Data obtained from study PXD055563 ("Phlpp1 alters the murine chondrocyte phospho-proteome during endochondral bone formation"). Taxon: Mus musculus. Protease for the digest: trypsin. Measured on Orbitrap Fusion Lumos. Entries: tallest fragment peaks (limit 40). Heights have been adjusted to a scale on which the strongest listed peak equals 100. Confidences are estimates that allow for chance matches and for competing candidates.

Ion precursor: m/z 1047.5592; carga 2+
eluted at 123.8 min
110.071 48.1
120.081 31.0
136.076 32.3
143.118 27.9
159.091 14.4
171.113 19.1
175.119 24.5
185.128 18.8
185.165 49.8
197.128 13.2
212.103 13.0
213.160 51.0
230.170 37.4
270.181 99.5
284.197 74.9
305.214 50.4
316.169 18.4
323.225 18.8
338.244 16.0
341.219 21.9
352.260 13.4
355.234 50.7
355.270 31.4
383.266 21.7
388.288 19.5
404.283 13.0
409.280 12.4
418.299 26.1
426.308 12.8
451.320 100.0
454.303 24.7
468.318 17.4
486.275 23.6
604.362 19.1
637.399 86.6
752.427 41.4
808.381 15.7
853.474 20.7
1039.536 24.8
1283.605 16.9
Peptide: VLGILAMIDEGETDWK(+304.21) 0.99
Formula: C88[13C]7H153N19[15N]2O29S
Explained intensity: 64%
Backbone bonds with an ion: 9 of 15
Source protein: Inorganic pyrophosphatase (Ppa1, Q9D819)
Protein's organism: Mus musculus
Residues whose order the peaks leave open: V1-L2, L5-I8, D9-E10, G11-E12
Explained peaks:
110.071 48.1 n/a
120.081 31.0 n/a
136.076 32.3 n/a
143.118 27.9 int(LG-CO)
159.091 14.4 W immonium
171.113 19.1 int(LG)
175.119 24.5 n/a
185.128 18.8 int(LA)
185.165 49.8 a2
197.128 13.2 n/a
212.103 13.0 n/a
213.160 51.0 b2
230.170 37.4 n/a
270.181 99.5 b3
284.197 74.9 int(LGI)
305.214 50.4 cleaved tag
316.169 18.4 int(LAM)
323.225 18.8 n/a
338.244 16.0 n/a
341.219 21.9 n/a
352.260 13.4 n/a
355.234 50.7 int(GILA)
355.270 31.4 a4
383.266 21.7 b4
388.288 19.5 n/a
404.283 13.0 n/a
409.280 12.4 n/a
418.299 26.1 n/a
426.308 12.8 n/a
451.320 100.0 y1
454.303 24.7 n/a
468.318 17.4 n/a
486.275 23.6 n/a
604.362 19.1 n/a
637.399 86.6 y2
752.427 41.4 y3
808.381 15.7 n/a
853.474 20.7 y4
1039.536 24.8 y6
1283.605 16.9 y8